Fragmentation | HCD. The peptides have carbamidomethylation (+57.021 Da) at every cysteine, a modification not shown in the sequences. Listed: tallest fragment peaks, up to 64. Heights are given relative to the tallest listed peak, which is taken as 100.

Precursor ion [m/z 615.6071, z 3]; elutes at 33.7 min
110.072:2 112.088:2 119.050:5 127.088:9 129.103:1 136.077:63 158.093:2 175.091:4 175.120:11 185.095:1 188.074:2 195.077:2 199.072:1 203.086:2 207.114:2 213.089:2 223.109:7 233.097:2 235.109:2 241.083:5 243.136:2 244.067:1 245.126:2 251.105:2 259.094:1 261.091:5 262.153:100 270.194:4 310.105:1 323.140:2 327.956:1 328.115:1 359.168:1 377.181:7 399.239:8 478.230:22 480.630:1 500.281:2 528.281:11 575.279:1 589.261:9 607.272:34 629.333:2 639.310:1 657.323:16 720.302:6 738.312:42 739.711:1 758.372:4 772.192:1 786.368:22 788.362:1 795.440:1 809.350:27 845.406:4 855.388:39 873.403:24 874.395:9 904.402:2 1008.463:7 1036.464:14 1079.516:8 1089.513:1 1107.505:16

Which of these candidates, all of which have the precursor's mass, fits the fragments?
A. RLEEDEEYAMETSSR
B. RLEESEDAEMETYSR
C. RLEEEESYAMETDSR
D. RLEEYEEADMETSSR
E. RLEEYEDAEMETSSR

Choice C (RLEEEESYAMETDSR). b and y ions matched to peaks: 5 for A, 5 for B, 15 for C, 5 for D and 5 for E.

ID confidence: 99%
What each peak is: 112.088 -> imm(R-NH3); 127.088 -> b2-NH3 2+; 136.077 -> imm(Y); 158.093 -> y1-NH3; 175.091 -> internal AM-CO; 175.120 -> y1; 203.086 -> internal AM; 207.114 -> internal YA-CO; 223.109 -> internal SY-CO; 233.097 -> internal ME-CO; 235.109 -> internal YA; 241.083 -> internal EE-H2O; 243.136 -> internal LE; 245.126 -> y2-NH3; 251.105 -> internal SY; 259.094 -> internal EE; 261.091 -> internal ME; 262.153 -> y2; 270.194 -> b2; 359.168 -> y3-H2O; 377.181 -> y3; 399.239 -> b3; 478.230 -> y4; 528.281 -> b4; 589.261 -> y5-H2O; 607.272 -> y5; 629.333 -> a5; 639.310 -> b5-H2O; 657.323 -> b5; 720.302 -> y6-H2O; 738.312 -> y6; 758.372 -> a6; 786.368 -> b6; 809.350 -> y7; 845.406 -> a7; 855.388 -> b7-H2O; 873.403 -> b7; 1008.463 -> a8; 1036.464 -> b8; 1107.505 -> b9